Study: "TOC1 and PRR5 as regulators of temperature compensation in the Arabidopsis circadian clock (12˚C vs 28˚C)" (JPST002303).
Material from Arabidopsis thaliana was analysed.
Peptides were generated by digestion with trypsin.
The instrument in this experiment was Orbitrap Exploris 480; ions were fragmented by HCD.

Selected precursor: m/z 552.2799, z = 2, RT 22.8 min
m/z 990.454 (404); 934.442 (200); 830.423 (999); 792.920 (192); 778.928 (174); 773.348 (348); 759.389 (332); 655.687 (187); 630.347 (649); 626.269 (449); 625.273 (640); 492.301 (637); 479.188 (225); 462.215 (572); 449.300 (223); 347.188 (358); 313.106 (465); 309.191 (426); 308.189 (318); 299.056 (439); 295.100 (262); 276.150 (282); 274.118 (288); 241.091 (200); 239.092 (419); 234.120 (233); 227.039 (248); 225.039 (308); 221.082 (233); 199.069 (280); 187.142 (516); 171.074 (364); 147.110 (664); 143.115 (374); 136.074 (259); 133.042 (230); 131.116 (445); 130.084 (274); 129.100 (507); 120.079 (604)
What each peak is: 630.347: y6, 759.389: y7, 830.423: y8, 990.454: y9, 274.118: b2, 133.042: Imm-C(cam)
Best match: IC(+57.02)AETGVTPR
Certainty: 90%
Competing matches: none found
Calculated monoisotopic mass: 1102.5441 Da | Error: +1.0 ppm | Cleavages seen: 4 of 9 | Source protein: (thale cress) hypothetical protein (At1g68300, A0A178W6R0) | Location: 90-99 | Neutral mass: 1102.545 Da